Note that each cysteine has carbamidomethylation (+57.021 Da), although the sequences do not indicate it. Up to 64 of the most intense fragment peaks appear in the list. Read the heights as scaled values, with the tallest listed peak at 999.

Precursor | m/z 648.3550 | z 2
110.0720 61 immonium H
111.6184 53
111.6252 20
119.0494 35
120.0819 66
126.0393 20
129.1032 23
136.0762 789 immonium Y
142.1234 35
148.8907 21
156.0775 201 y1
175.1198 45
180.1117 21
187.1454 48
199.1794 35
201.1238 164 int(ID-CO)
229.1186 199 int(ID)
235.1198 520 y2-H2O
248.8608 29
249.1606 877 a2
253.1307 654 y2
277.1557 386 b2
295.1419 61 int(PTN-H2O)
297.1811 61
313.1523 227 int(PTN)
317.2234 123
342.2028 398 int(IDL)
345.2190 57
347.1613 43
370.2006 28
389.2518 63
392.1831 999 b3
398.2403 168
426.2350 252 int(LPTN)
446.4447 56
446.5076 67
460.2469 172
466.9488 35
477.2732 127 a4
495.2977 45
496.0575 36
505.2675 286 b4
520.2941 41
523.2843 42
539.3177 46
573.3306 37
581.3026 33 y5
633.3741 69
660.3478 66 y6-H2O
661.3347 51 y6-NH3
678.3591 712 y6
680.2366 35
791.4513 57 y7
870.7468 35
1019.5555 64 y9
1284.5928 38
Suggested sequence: YIDLLPTNLPH - 99%
Monoisotopic mass: 1294.6921 Da | Mass error: +2.6 ppm | Matched intensity: 80% | Bond coverage: 7 of 10 | Protein: Cytochrome P450 2C18 (CYP2C18, P33260) | Residues: 358-368 | Protein's organism: Homo sapiens

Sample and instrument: This sample is of Homo sapiens origin. Precursors were fragmented using HCD.